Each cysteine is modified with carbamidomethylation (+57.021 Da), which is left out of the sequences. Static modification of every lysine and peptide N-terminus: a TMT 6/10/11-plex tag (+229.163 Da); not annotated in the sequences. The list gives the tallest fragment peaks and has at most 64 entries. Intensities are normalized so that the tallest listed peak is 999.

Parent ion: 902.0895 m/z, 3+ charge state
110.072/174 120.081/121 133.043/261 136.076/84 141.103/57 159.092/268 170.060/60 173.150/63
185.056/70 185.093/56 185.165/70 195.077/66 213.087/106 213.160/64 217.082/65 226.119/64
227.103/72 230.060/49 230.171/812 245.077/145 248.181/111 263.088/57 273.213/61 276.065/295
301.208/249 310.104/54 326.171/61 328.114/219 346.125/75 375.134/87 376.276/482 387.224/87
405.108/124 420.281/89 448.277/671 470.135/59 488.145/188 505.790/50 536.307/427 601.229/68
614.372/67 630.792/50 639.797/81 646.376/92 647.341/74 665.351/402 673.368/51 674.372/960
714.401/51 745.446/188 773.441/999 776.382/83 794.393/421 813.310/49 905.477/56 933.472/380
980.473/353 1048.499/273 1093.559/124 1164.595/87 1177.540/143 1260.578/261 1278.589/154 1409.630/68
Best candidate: AFPEVCN[Deamidated]ETMMALWEECK
Match probability: 99%
PTMs: deamidation on N7
Formula: C112[13C]8H184N24[15N]2O36S4
Error: +0.3 ppm
Matched intensity: 84%
Bond coverage: 16 of 17
Protein's organism: Mus musculus
Observed mass: 2703.247 Da
Order not fixed by the main ion series: P3-E4
Fragment ions:
  773.441 b5
  674.372 b4
  230.171 tag ion
  448.277 b2
  376.276 y1
  536.307 y2
  794.393 y4
  665.351 y3
  933.472 b6
  980.473 y5
  276.065 internal CN[Deamidated]
  1048.499 b7
  159.092 imm W
  133.043 imm C(cam)
  1260.578 b9-H2O
  301.208 b1
  328.114 internal N[Deamidated]ET-H2O
  745.446 a5
  1278.589 b9
  245.077 internal N[Deamidated]E
  1177.540 b8
  1093.559 y6
  405.108 internal CN[Deamidated]E
  120.081 imm F
  646.376 a4
  420.281 a2
  1164.595 y7
  375.134 internal VCN[Deamidated]
  776.382 y4-H2O
  346.125 internal N[Deamidated]ET
  647.341 y3-H2O
  227.103 internal PE
  601.229 internal PEVCN[Deamidated]
  1409.630 b10
  217.082 internal N[Deamidated]E-CO
  326.171 internal PEV
  273.213 a1
  263.088 internal MM
  905.477 a6

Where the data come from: Sample from Mus musculus. The study examines signaling changes underlying beta-cell dysfunction in obese diabetic db/db mice and their recovery toward a normal phenotype when moved from a hyperglycemic to a euglycemic environment. Pancreatic islets from db/db and wild-type mice were profiled by TMT-based quantitative phosphoproteomics and sialylated N-glycopeptide proteomics. Sample details: strain: C57BL/6J; material: pancreatic islets.